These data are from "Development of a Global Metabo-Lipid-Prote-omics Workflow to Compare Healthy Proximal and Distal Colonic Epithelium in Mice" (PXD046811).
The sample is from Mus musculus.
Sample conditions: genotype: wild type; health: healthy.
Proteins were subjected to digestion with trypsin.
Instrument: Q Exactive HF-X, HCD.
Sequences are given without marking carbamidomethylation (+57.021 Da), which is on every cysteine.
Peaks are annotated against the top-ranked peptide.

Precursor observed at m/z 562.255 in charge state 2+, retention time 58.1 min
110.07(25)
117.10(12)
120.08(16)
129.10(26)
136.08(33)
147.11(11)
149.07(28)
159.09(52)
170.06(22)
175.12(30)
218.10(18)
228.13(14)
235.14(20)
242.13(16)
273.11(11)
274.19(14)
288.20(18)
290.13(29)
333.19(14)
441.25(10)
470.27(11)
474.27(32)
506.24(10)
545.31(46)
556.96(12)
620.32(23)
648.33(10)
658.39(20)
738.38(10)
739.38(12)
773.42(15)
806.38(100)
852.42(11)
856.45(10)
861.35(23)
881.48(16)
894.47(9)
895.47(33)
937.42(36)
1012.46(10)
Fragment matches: 175.12 y(1), 274.19 y(2), 620.32 y(5), 806.38 y(7), 937.42 y(8), 290.13 a(2), 159.09 immonium W
Plausible peptides:
#1 WMGESQMVR (firm)
PTMs: none
Intensity explained: 33%
Cleavages seen: 5 of 8
Protein match: 2-5A-dependent ribonuclease (Rnasel, Q05921)
Residues whose order the peaks leave open: G3-E4, S5-M7